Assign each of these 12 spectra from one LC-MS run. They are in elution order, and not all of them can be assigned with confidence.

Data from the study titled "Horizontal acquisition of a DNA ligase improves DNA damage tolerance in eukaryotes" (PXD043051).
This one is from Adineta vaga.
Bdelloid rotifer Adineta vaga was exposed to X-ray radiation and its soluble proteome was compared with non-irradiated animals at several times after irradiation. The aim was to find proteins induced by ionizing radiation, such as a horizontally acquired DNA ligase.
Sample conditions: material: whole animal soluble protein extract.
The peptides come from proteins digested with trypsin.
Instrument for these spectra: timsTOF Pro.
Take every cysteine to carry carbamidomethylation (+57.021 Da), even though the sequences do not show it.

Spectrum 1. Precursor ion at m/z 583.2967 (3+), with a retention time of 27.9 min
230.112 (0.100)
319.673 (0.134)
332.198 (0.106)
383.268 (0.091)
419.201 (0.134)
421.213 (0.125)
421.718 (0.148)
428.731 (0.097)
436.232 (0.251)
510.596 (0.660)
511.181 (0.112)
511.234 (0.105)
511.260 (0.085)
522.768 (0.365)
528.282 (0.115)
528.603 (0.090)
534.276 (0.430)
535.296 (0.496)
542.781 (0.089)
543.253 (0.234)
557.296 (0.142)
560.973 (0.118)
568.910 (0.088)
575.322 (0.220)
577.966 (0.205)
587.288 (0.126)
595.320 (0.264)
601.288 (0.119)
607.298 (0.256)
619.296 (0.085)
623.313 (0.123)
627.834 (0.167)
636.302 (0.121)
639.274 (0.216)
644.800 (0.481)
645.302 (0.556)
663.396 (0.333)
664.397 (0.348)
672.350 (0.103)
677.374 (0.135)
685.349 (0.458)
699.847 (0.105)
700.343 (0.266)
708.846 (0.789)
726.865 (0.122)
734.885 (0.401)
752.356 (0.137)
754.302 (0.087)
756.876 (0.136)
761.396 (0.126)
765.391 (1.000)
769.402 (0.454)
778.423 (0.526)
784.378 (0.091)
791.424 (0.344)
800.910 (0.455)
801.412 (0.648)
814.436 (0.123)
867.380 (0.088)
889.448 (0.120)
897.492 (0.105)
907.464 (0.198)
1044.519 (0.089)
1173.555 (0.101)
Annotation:
332.198 → b3
419.201 → y3-NH3
421.213 → b7++
436.232 → y3
510.596 → y12+++
511.181 → internal DEHE
522.768 → y8++
534.276 → y13+++
535.296 → y4
543.253 → b9++
575.322 → b5
587.288 → y9++
607.298 → b10++
644.800 → y10++
645.302 → y10++ isotope
663.396 → y5
699.847 → y11-H2O++
700.343 → y11-NH3++
708.846 → y11++
756.876 → y12-NH3++
761.396 → y6-NH3
765.391 → y12++
778.423 → y6
800.910 → y13++
801.412 → y13++ isotope
889.448 → y7-H2O
907.464 → y7
1044.519 → y8
1173.555 → y9
Peptide call: FALKDEHEDKVNFR - 99%
Mods: none | Monoisotopic mass: 1746.8689 Da

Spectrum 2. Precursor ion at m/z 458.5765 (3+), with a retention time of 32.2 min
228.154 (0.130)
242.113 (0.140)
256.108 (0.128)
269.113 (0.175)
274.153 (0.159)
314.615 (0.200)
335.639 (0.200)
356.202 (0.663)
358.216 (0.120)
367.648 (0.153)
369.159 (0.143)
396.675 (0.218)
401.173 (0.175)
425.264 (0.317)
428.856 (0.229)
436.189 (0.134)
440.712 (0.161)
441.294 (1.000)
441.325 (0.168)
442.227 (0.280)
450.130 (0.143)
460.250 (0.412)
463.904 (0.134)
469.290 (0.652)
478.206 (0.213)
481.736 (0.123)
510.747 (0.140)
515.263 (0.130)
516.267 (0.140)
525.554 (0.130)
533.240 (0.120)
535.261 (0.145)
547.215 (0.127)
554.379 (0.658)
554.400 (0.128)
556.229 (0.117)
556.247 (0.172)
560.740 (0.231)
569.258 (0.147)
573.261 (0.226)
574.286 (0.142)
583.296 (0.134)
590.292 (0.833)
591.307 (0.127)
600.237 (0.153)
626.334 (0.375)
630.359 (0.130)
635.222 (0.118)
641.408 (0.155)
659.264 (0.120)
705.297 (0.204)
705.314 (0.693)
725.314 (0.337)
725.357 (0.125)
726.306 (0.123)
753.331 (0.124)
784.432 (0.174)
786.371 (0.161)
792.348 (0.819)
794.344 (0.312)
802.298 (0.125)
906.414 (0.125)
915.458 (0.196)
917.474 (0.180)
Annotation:
356.202 → b3
396.675 → y6++
441.294 → a4
442.227 → y3-NH3
469.290 → b4
573.261 → y4-NH3
590.292 → y4
591.307 → b10-H2O++
705.314 → y5
784.432 → b7
792.348 → y6
915.458 → b8
Peptide call: RAQILSDMHFR - 99%
Mods: none | Monoisotopic mass: 1372.7034 Da

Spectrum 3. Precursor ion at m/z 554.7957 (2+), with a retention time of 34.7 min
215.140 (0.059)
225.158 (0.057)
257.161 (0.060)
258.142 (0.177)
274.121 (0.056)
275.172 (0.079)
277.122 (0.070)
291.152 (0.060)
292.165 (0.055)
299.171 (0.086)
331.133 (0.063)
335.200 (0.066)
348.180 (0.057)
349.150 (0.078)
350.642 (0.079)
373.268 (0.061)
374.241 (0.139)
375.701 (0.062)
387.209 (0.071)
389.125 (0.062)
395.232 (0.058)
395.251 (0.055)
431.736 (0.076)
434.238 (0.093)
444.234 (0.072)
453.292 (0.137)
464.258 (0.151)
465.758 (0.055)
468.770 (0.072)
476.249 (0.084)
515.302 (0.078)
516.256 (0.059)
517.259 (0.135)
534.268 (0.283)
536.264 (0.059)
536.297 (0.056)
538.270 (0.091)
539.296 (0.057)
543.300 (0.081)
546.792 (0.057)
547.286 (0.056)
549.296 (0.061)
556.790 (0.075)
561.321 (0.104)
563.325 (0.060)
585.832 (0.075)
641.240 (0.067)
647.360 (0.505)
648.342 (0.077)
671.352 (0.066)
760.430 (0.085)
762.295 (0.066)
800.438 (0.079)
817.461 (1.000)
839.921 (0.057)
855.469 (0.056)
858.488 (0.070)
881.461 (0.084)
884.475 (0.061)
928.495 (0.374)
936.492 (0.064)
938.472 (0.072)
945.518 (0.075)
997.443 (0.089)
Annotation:
257.161 → y2-H2O
258.142 → y2-NH3
274.121 → b2-H2O
275.172 → y2
299.171 → internal QGL
349.150 → b3
374.241 → y3
387.209 → internal LLC
516.256 → y4-H2O
534.268 → y4
647.360 → y5
760.430 → y6
800.438 → y7-NH3
817.461 → y7
928.495 → y8-NH3
945.518 → y8
Peptide call: YQGLLCVQK - 99%
Mods: only the fixed ones | Monoisotopic mass: 1107.5747 Da

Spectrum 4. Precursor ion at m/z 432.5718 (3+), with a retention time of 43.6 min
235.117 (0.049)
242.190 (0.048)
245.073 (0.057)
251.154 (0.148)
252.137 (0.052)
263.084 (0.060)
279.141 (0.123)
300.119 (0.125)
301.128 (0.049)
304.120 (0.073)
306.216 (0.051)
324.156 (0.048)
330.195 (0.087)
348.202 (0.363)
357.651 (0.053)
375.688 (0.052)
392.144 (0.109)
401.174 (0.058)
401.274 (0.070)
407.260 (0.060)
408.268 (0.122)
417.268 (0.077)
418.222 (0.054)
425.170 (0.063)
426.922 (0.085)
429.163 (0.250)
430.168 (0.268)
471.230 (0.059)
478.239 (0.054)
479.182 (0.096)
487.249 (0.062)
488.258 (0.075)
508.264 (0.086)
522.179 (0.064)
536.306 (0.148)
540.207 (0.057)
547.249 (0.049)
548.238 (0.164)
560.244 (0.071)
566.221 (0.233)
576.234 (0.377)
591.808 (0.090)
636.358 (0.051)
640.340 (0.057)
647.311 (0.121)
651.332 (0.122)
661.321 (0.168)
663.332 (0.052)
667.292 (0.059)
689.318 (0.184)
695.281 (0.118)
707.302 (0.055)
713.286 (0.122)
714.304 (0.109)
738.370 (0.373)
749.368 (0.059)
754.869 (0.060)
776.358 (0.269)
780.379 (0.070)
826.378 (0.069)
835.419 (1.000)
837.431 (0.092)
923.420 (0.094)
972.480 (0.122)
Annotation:
300.119 → internal PSD
306.216 → b3-H2O
348.202 → internal PIH
392.144 → internal DEF
407.260 → y3
429.163 → internal PSDE
536.306 → y4
591.808 → y10++
647.311 → internal PIHPSD
651.332 → y5
738.370 → y6
835.419 → y7
972.480 → y8
Peptide call: IPIHPSDEFLK - 99%
Mods: none | Monoisotopic mass: 1294.6921 Da

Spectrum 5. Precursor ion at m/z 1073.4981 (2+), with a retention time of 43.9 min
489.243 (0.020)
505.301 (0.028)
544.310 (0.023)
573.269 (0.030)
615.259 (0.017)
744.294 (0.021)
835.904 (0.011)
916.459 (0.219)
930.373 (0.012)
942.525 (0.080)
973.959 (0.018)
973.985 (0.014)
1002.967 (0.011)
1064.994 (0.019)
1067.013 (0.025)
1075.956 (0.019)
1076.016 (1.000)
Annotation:
544.310 → y6
615.259 → b6
744.294 → b7
930.373 → b8
1064.994 → p-NH3++
Peptide call: GDGTFHEWTIENQSPATGAK - 60%

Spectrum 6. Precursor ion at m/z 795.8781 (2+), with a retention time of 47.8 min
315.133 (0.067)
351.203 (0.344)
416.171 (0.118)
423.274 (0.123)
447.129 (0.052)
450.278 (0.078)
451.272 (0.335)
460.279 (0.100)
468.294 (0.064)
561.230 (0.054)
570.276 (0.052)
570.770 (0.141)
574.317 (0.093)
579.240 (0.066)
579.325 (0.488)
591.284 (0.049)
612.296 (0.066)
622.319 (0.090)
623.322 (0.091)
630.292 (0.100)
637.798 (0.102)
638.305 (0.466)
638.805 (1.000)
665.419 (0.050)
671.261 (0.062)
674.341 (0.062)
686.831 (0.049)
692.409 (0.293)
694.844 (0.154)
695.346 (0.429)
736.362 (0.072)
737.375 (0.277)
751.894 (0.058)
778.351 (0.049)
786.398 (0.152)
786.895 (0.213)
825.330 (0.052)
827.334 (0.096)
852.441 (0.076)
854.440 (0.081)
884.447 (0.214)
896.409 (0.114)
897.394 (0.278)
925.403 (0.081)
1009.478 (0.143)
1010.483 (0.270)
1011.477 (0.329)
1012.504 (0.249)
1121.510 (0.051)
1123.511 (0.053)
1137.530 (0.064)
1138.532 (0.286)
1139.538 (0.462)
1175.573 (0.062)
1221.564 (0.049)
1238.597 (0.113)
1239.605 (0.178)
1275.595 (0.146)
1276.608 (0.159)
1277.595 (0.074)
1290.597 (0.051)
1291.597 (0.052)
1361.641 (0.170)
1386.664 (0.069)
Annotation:
416.171 → b4
460.279 → y4
561.230 → b5-H2O
574.317 → y5
579.240 → b5
737.375 → y6
884.447 → y7
1012.504 → y8
1175.573 → y9
1290.597 → y10
1291.597 → y10 isotope
1361.641 → y11
Peptide call: TQADYQFYNAELK - 90%
Mods: none | Monoisotopic mass: 1589.7362 Da

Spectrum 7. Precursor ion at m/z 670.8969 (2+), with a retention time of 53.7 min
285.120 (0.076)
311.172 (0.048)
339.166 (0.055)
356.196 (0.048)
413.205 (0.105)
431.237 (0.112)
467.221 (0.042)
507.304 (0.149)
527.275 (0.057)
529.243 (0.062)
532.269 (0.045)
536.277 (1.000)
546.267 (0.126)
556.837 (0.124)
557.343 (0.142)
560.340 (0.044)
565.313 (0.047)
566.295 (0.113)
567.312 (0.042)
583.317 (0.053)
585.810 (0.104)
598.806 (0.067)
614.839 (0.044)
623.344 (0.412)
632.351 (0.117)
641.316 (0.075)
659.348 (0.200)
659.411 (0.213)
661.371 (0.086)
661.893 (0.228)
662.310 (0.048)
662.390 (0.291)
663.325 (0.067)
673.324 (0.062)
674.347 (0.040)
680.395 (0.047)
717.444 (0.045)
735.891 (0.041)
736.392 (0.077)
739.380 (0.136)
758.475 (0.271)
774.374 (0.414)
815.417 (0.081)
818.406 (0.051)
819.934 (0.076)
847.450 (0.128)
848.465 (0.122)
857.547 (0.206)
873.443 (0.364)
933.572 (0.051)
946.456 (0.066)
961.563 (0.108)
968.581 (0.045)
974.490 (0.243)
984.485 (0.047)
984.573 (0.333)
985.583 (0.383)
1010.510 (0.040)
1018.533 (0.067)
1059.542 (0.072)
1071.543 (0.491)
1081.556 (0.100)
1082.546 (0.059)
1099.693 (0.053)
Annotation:
339.166 → b3-NH3
356.196 → b3
467.221 → b4-NH3
560.340 → y5
565.313 → b5-H2O
566.295 → b5-NH3
583.317 → b5
659.411 → y6
661.893 → p-H2O++
662.390 → p-NH3++
758.475 → y7
857.547 → y8
968.581 → y9-NH3
Peptide call: QNLQVVVQIATK - 90%
Mods: none | Monoisotopic mass: 1339.7823 Da
Likely interfering peptide: TCAYWLQCIK [z=2] - y5 661.371, y6 847.450, y7 1010.510, y8 1081.556

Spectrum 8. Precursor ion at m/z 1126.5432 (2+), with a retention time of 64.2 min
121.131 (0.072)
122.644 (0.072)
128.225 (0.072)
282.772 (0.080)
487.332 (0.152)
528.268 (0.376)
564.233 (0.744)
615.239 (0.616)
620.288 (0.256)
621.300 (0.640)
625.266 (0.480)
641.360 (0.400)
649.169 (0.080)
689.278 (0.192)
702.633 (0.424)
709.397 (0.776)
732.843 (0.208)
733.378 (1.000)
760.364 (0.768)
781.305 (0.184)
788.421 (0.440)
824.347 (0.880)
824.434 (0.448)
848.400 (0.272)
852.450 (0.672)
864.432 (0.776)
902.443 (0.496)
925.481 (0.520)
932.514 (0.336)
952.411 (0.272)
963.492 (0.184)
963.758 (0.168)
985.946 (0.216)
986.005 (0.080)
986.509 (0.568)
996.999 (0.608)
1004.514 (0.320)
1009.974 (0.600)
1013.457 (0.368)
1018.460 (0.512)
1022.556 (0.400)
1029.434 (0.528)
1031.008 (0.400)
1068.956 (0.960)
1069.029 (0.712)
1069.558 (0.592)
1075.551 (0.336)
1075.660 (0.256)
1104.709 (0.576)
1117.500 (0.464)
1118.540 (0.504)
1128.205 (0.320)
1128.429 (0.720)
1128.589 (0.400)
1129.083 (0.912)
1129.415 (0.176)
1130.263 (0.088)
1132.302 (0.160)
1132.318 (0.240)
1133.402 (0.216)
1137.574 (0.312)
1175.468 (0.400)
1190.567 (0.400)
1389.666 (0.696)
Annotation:
528.268 → b5
620.288 → y6
641.360 → b6
732.843 → y14++
788.421 → b7
925.481 → b8
1009.974 → b19++
1190.567 → y12
Peptide call: EGEVILFHHEGGIDVGDVDSK - 90%
Mods: none | Monoisotopic mass: 2251.0757 Da

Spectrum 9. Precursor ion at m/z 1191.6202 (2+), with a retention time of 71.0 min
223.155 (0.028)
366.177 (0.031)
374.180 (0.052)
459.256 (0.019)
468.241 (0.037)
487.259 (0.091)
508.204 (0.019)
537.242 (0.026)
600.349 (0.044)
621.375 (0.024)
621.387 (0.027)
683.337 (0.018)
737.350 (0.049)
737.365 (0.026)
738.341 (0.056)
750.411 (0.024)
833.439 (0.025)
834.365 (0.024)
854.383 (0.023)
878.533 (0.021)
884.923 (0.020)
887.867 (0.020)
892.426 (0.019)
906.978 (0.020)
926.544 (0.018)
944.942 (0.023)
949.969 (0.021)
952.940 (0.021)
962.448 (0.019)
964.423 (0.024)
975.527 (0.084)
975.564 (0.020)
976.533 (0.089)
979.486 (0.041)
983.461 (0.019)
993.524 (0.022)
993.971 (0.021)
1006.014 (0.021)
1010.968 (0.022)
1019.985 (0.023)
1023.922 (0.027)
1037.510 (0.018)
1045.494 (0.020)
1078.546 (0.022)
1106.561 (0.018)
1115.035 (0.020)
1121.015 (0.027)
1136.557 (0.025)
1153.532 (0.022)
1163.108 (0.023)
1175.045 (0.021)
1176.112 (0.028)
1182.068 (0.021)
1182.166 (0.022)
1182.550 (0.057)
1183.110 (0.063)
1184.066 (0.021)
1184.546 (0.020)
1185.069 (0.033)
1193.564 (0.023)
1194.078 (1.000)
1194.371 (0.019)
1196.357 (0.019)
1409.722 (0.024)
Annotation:
223.155 → a2
366.177 → b3
621.375 → y5
737.350 → b6
750.411 → y6
834.365 → b7-NH3
962.448 → b8-NH3
975.527 → y8
976.533 → y8 isotope
979.486 → b8
1183.110 → p-NH3++
Peptide call: HLDLEENKLDSLPQEIGYLR - 90%
Mods: none | Monoisotopic mass: 2381.2227 Da

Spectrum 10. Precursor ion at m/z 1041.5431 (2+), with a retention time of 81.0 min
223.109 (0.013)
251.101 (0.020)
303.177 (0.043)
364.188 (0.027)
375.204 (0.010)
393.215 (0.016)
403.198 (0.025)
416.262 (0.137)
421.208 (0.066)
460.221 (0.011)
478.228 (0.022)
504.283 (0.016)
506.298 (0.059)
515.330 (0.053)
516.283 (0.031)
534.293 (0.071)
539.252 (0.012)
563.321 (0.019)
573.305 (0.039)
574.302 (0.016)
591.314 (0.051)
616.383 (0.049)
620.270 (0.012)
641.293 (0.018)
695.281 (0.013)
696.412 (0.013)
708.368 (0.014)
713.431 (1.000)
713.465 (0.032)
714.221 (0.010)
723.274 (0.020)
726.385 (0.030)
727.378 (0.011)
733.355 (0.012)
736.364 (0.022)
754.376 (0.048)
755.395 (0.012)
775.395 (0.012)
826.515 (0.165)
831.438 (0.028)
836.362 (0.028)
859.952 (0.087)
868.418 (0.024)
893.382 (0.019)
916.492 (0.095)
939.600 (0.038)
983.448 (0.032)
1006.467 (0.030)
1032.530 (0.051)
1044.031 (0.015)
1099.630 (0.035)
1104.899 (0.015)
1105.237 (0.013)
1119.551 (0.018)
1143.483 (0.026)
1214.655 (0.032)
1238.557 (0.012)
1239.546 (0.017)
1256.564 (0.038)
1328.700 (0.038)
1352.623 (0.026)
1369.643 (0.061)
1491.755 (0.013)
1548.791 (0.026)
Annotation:
223.109 → a2
251.101 → b2
303.177 → y2
364.188 → b3
393.215 → a4
403.198 → b4-H2O
416.262 → y3
421.208 → b4
506.298 → a5
515.330 → y4
516.283 → b5-H2O
534.293 → b5
563.321 → a6
573.305 → b6-H2O
591.314 → b6
616.383 → y5
713.431 → y6
726.385 → a7
736.364 → b7-H2O
754.376 → b7
826.515 → y7
831.438 → y14++
859.952 → y15++
868.418 → b8
916.492 → y16++
939.600 → y8
983.448 → b9
1032.530 → p-H2O++
1099.630 → y9
1143.483 → b10
1214.655 → y10
1238.557 → b11-H2O
1239.546 → b11-NH3
1256.564 → b11
1328.700 → y11
1352.623 → b12-NH3
1369.643 → b12
1491.755 → y12
1548.791 → y13
Peptide call: SYIGLGYNDCIIPTVIQR - 99%
Mods: only the fixed ones | Monoisotopic mass: 2081.0616 Da

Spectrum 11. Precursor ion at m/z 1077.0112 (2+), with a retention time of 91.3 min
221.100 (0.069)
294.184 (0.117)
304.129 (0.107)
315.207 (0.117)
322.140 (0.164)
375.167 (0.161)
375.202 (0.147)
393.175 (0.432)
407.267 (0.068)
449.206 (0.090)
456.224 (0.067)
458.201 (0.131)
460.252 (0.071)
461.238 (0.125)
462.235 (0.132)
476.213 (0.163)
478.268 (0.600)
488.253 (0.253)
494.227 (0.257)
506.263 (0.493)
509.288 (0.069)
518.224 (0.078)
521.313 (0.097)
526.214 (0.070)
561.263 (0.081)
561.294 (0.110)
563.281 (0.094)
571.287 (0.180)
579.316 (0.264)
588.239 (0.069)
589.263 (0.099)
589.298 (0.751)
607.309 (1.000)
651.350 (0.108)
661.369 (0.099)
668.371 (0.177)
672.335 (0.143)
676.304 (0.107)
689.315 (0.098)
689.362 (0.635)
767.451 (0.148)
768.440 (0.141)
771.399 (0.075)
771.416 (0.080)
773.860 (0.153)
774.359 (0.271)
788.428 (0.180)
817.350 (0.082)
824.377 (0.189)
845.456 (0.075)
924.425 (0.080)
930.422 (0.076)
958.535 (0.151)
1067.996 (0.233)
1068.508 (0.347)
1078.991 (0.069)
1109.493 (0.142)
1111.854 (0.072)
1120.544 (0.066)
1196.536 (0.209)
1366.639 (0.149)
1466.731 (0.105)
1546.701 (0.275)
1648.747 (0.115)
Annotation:
294.184 → y2
304.129 → b3-H2O
322.140 → b3
375.167 → b4-H2O
375.202 → internal FNL
393.175 → b4
407.267 → y3
476.213 → internal DVFN
478.268 → a5
488.253 → b5-H2O
506.263 → b5
521.313 → y4
579.316 → a6
589.298 → b6-H2O
607.309 → b6
651.350 → y5-NH3
668.371 → y5
767.451 → y6
773.860 → y13++
774.359 → y13++ isotope
824.377 → y14++
1067.996 → p-H2O++
1068.508 → p-NH3++
1546.701 → y13
Peptide call: YGTAITPDDSSYDVFNLFK - 99%
Mods: none | Monoisotopic mass: 2152.0001 Da

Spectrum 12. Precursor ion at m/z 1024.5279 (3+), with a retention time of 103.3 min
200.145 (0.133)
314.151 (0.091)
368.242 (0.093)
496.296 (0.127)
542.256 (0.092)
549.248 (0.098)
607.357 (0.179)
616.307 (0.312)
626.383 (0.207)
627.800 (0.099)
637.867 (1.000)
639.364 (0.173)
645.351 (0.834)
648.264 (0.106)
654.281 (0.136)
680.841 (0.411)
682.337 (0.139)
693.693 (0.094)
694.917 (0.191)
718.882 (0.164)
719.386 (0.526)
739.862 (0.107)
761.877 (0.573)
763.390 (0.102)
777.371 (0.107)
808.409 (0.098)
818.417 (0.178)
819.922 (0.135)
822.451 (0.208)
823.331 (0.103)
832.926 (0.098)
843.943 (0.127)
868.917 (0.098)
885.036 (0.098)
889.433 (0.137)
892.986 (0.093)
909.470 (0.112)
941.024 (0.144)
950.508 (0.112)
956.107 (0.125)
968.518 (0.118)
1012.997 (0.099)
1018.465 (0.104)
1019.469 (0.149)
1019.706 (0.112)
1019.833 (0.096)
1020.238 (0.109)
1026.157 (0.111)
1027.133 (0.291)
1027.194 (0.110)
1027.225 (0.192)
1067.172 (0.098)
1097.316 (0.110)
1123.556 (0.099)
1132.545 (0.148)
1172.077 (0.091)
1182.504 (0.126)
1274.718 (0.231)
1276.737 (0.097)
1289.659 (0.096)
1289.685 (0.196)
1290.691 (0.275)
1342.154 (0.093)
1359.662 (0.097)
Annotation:
607.357 → y5
645.351 → y11++
718.882 → y12++
822.451 → y7
950.508 → y8
1019.469 → b9
1132.545 → b10
1289.685 → y11
1290.691 → y11 isotope
1359.662 → b12
Peptide call: AFANQLENMIVQYLFPELQSQTAFLR - 90%
Mods: none | Monoisotopic mass: 3070.5586 Da